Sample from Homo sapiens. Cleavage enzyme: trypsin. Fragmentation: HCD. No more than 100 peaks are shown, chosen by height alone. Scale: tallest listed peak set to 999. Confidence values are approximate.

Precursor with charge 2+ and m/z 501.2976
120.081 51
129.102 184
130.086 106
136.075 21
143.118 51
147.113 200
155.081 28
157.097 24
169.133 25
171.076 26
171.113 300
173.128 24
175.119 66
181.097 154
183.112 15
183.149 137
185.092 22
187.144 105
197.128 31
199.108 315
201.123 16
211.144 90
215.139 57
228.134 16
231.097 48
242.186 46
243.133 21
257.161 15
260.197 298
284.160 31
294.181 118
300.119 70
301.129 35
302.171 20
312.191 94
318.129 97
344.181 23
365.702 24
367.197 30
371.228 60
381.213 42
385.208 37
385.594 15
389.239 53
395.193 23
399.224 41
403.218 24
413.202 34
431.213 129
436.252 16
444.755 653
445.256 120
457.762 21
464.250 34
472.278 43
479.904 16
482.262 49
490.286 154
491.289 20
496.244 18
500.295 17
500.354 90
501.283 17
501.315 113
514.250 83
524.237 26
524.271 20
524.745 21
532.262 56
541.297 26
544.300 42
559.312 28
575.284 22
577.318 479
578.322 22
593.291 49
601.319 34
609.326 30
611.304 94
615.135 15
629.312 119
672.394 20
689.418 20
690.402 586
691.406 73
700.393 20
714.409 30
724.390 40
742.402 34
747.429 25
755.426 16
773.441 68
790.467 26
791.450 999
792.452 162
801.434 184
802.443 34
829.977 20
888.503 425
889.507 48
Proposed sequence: IPTISTQ[Deamidated]LK [99%]
Formula: C45H80N10O15
Theoretical neutral mass: 1000.5805 Da
Backbone bonds with an ion: 8 of 8
Organism: Homo sapiens
Measured neutral mass: 1000.581 Da
Residues whose order the peaks leave open: none
Assignments: 791.450 (y7); 444.755 (y8^2+); 690.402 (y6); 577.318 (y5); 888.503 (y8); 199.108 (int(PT)); 171.113 (int(PT-CO)); 260.197 (y2); 147.113 (y1); 129.102 (y1-H2O); 792.452 (y7 iso1); 181.097 (int(PT-H2O)); 490.286 (y4); 183.149 (a2); 431.213 (int(ISTQ[Deamidated])); 445.256 (y8^2+ iso1); 629.312 (int(PTISTQ[Deamidated])); 294.181 (b3-H2O); 130.086 (y1-NH3); 187.144 (int(TI-CO)); 318.129 (int(STQ[Deamidated])); 312.191 (b3); 211.144 (b2); 691.406 (y6 iso1); 300.119 (int(STQ[Deamidated]-H2O)); 773.441 (y7-H2O); 371.228 (y3-H2O); 215.139 (int(TI)); 389.239 (y3); 889.507 (y8 iso1); 231.097 (int(TQ[Deamidated])); 242.186 (y2-H2O); 472.278 (y4-H2O); 399.224 (int(PTIS)); 724.390 (b7-H2O); 742.402 (b7); 284.160 (int(TIS-H2O)); 197.128 (int(TI-H2O)); 559.312 (y5-H2O); 403.218 (int(TIST)); 173.128 (int(IS-CO)); 344.181 (int(TQ[Deamidated]L)); 578.322 (y5 iso1); 243.133 (int(Q[Deamidated]L)); 672.394 (y6-H2O); 491.289 (y4 iso1); 302.171 (int(TIS)); 201.123 (int(IS)); 183.112 (int(IS-H2O))